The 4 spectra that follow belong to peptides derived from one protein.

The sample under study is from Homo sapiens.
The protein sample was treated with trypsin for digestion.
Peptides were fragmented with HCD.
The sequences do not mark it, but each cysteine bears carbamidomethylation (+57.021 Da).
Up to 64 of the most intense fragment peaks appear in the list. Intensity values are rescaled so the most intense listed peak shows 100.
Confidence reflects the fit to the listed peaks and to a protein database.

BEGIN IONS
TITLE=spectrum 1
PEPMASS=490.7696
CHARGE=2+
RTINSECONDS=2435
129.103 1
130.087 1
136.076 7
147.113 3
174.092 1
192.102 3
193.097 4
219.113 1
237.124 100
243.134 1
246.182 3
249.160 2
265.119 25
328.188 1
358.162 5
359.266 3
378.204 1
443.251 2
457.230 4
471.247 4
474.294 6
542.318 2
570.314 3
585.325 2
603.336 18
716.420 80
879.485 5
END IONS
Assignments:
129.103 → y(1)-H2O
130.087 → y(1)-NH3
136.076 → imm Y
147.113 → y(1)
237.124 → a(2)
243.134 → internal-IE
246.182 → y(2)
265.119 → b(2)
328.188 → internal-DLV
358.162 → internal-IED
359.266 → y(3)
378.204 → b(3)
457.230 → internal-EDLV
471.247 → internal-IEDL
474.294 → y(4)
585.325 → y(5)-H2O
603.336 → y(5)
716.420 → y(6)
879.485 → y(7)
First choice: TYIEDLVK - 99%

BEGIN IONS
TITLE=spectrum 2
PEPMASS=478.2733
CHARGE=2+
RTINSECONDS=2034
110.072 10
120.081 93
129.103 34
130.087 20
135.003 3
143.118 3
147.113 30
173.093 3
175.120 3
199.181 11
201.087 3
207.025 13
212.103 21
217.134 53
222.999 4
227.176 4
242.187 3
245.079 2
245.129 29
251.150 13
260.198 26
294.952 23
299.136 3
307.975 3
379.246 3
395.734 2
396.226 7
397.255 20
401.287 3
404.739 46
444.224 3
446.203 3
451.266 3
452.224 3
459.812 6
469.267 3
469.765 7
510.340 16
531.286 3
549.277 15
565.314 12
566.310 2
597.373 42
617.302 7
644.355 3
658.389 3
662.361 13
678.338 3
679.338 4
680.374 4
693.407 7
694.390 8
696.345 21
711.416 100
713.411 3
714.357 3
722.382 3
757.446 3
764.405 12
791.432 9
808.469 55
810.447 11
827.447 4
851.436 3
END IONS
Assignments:
110.072 → imm H
120.081 → imm F
129.103 → y(1)-H2O
130.087 → y(1)-NH3
147.113 → y(1)
212.103 → internal-PN
217.134 → a(2)
242.187 → y(2)-H2O
245.129 → b(2)
251.150 → internal-LH
260.198 → y(2)
299.136 → internal-PNS
379.246 → y(3)-H2O
395.734 → y(7)-H2O^2
396.226 → y(7)-NH3^2
397.255 → y(3)
404.739 → y(7)^2
446.203 → b(4)
451.266 → internal-SLHL
452.224 → internal-NSLH
469.267 → parent-H2O^2
510.340 → y(4)
549.277 → internal-PNSLH
597.373 → y(5)
662.361 → internal-PNSLHL
678.338 → b(6)-H2O
693.407 → y(6)-H2O
694.390 → y(6)-NH3
696.345 → b(6)
711.416 → y(6)
808.469 → y(7)
First choice: FPNSLHLK - 99%

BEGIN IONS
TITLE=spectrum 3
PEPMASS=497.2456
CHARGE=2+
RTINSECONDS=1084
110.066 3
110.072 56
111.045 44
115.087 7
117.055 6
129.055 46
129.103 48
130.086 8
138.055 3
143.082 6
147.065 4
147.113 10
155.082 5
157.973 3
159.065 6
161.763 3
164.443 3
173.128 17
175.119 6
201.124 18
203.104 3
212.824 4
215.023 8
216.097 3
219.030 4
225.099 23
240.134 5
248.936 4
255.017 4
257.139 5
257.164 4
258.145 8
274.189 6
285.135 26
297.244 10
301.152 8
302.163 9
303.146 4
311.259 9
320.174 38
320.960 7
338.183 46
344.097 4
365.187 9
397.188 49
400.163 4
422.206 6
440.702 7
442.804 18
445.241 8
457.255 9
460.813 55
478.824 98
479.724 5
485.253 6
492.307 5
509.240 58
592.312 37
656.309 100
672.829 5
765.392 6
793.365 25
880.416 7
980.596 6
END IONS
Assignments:
110.072 → imm H
129.103 → y(1)-H2O
130.086 → y(1)-NH3
147.113 → y(1)
173.128 → a(2)
201.124 → b(2)
225.099 → internal-SH
257.139 → internal-HF-CO
258.145 → y(2)-NH3
285.135 → internal-HF
320.174 → b(3)-H2O
338.183 → b(3)
365.187 → y(6)-CH4SO^2
397.188 → y(6)^2
422.206 → y(3)
440.702 → y(7)^2
445.241 → y(4)-CH4SO
457.255 → a(4)
485.253 → b(4)
509.240 → y(4)
592.312 → y(5)-CH4SO
656.309 → y(5)
793.365 → y(6)
First choice: LSHFSM(+15.99)QK - 99%

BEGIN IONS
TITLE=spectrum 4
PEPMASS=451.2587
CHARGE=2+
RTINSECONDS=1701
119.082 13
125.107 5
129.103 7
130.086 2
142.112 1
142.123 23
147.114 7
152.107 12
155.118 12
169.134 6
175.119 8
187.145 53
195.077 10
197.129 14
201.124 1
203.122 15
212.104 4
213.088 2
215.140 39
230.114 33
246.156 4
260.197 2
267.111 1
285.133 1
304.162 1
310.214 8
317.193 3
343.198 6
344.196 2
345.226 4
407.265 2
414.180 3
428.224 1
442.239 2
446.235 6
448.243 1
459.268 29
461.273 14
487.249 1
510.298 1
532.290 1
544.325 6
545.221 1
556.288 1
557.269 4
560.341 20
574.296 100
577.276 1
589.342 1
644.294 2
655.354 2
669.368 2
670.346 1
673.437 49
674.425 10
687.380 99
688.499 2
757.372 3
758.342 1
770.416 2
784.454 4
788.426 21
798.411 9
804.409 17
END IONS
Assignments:
175.119 → y(1)
187.145 → a(2)
197.129 → b(2)-H2O
215.140 → b(2)
246.156 → y(2)
310.214 → b(3)-H2O
344.196 → y(6)^2
345.226 → y(3)
442.239 → y(4)-NH3
459.268 → y(4)
557.269 → y(5)-NH3
574.296 → y(5)
687.380 → y(6)
770.416 → y(7)-H2O
788.426 → y(7)
First choice: LTIN(+0.98)NVAR - 99%

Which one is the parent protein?
Leucine-rich repeat-containing protein 49 (LRRC49, Q8IUZ0).

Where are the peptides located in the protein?
LTINNVAR (340-347), FPNSLHLK (465-472), LSHFSMQK (519-526), TYIEDLVK (630-637).

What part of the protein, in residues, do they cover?
5% of the sequence (32 out of 686 residues).